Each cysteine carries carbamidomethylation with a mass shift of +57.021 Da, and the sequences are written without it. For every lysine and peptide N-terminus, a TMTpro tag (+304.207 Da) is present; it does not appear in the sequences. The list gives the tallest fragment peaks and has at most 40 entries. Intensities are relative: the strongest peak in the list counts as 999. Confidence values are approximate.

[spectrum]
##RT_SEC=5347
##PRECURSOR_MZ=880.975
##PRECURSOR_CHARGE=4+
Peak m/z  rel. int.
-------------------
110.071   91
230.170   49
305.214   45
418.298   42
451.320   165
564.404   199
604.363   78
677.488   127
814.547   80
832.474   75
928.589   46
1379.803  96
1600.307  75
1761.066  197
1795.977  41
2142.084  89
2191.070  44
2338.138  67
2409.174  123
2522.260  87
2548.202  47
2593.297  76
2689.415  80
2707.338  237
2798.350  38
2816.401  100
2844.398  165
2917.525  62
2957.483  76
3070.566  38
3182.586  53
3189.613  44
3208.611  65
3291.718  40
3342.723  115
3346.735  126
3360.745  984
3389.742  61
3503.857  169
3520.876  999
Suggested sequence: LADIDKDGMLDDEEFALANHLIK plus a sodium ion in place of a proton (+21.982 Da), site not determined
Certainty: 90%
Assignments: immonium H (110.071), cleaved tag (305.214), b1 (418.298), y1 (451.320), y2 (564.404), b3 (604.363), y3 (677.488), y4 (814.547), b5 (832.474), y5 (928.589), b7 (1379.803), b11 (1795.977), y16 (2142.084), b14 (2191.070), b15 (2338.138), b16 (2409.174), b17 (2522.260), b18 (2593.297), y18 (2689.415), b19 (2707.338), a20 (2816.401), b20 (2844.398), y20 (2917.525), b21 (2957.483), b22 (3070.566), p (3520.876)

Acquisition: Derived from Rattus norvegicus. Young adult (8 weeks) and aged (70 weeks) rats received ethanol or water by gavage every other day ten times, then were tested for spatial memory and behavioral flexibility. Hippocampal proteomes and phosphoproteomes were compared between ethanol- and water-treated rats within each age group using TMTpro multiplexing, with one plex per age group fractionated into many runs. Recorded for this sample: material: hippocampus; time: aged (70 weeks old at start); tmt mix: ethanol gavage and water gavage rats; fraction: 24. The protease here was trypsin. MS instrument: Q Exactive HF.